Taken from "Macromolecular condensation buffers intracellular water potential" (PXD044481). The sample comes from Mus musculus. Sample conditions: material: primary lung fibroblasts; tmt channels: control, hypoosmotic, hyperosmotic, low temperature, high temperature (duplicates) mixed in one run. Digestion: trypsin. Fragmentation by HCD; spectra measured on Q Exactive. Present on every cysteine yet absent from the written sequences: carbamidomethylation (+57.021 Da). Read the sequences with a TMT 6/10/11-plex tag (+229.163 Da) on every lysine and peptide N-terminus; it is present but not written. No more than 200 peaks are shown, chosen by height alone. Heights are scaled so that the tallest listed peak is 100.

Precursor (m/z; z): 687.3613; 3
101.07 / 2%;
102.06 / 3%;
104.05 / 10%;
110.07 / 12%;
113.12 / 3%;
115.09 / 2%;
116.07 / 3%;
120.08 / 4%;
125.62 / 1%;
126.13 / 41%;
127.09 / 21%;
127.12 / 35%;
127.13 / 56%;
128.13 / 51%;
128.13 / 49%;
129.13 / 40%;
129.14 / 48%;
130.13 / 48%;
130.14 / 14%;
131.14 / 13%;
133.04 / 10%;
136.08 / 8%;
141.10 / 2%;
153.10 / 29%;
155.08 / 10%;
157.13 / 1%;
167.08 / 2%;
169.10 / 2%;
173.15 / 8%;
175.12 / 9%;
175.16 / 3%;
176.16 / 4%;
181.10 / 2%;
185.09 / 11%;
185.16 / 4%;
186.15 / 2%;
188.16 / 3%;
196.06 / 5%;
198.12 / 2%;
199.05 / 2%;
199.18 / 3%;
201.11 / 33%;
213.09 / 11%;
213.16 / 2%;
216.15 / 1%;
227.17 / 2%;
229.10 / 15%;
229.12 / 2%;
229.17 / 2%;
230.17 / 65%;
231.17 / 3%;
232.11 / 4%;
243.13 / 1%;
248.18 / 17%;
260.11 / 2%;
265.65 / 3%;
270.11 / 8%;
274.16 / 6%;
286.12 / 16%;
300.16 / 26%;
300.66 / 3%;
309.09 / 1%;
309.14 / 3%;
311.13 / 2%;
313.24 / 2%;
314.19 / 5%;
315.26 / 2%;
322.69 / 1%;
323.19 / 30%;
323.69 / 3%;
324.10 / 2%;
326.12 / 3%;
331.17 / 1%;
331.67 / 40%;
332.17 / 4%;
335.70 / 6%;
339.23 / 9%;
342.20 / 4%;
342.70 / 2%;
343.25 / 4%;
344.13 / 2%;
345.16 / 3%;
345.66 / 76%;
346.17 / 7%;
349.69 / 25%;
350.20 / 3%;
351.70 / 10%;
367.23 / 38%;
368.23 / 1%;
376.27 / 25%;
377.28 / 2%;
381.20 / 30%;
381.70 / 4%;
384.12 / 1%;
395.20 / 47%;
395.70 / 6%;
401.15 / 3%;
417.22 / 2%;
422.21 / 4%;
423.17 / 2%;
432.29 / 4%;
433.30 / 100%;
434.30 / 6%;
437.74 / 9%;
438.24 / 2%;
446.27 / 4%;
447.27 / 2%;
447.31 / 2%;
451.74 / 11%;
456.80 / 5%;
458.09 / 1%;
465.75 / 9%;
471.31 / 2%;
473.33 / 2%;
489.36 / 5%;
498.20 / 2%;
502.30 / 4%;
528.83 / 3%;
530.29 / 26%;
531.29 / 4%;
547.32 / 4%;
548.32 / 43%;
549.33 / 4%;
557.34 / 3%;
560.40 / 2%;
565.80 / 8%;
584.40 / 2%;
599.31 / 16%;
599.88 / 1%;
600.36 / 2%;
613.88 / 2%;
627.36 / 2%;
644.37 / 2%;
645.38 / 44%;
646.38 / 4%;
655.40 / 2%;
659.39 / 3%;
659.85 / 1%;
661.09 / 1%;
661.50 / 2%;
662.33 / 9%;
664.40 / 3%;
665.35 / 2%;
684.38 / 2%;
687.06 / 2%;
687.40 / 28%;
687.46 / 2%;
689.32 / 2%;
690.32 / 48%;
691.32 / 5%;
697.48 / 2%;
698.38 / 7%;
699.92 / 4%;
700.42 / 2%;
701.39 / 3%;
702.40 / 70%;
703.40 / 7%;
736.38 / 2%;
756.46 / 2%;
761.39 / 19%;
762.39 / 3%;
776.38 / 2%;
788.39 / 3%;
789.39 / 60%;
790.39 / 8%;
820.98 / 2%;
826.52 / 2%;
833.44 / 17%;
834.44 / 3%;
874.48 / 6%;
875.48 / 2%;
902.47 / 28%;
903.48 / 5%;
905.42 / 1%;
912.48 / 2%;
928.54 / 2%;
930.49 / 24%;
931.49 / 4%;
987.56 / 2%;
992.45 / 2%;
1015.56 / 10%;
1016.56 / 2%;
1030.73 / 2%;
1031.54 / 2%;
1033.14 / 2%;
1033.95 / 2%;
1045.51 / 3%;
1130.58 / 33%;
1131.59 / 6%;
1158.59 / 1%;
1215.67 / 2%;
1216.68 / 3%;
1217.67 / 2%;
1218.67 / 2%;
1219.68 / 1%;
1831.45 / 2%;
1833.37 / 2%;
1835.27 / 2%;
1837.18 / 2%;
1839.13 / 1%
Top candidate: HYCVILDPMGPDGK, probability 99%
Molecular formula: C86[13C]8H148N20[15N]2O25S2
Error: -0.8 ppm
Explained intensity: 77%
Backbone bonds with an ion: 13 of 13
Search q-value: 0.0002
Protein's organism: Mus musculus
Measured neutral mass: 2059.062 Da
Peak identities: 376.27 y1 +K; 433.30 y2 +G; 548.32 y3 +D; 645.38 y4 +P; 323.19 y4++; 702.40 y5 +G; 351.70 y5++; 833.44 y6 +M; 417.22 y6++; 930.49 y7 +P; 465.75 y7++; 1045.51 y8 +D; 1158.59 y9 +L; 367.23 b1 +H; 530.29 b2 +Y; 265.65 b2++; 690.32 b3 +C; 345.66 b3++; 789.39 b4 +V; 395.20 b4++; 902.47 b5 +I; 451.74 b5++; 1015.56 b6 +L; 1130.58 b7 +D; 565.80 b7++; 627.36 y4-H2O; 314.19 y4-H2O++; 684.38 y5-H2O; 342.70 y5-H2O++; 912.48 y7-H2O; 339.23 a1; 502.30 a2; 662.33 a3; 761.39 a4; 874.48 a5; 987.56 a6; 127.09 internal GP-CO; 155.08 internal GP; 185.09 internal DP-CO; 185.16 internal VI-CO; 199.18 internal IL-CO; 201.11 internal PM-CO; 213.09 internal DP; 213.16 internal VI; 227.17 internal IL; 229.10 internal PM; 229.12 internal LD; 232.11 internal CV-CO; 260.11 internal CV; 270.11 internal GPD; 286.12 internal PMG; 324.10 internal YC; 342.20 internal ILD; 344.13 internal DPM; 401.15 internal DPMG; 423.17 internal YCV; 498.20 internal PMGPD; 104.05 immonium M; 110.07 immonium H; 133.04 immonium C(cam); 136.08 immonium Y; 230.17 cleaved tag; 126.13 tag reporter; 127.12 tag reporter; 127.13 tag reporter; 128.13 tag reporter; 128.13 tag reporter; 129.13 tag reporter; 129.14 tag reporter; 130.13 tag reporter; 130.14 tag reporter; 131.14 tag reporter; 231.17 cleaved tag iso1; 323.69 y4++ iso1; 346.17 b3++ iso1; 368.23 b1 iso1; 377.28 y1 iso1; 395.70 b4++ iso1; 434.30 y2 iso1; 531.29 b2 iso1; 549.33 y3 iso1; 646.38 y4 iso1; 691.32 b3 iso1; 703.40 y5 iso1; 762.39 a4 iso1; 790.39 b4 iso1; 834.44 y6 iso1; 875.48 a5 iso1; 903.48 b5 iso1; 931.49 y7 iso1; 1016.56 b6 iso1; 1131.59 b7 iso1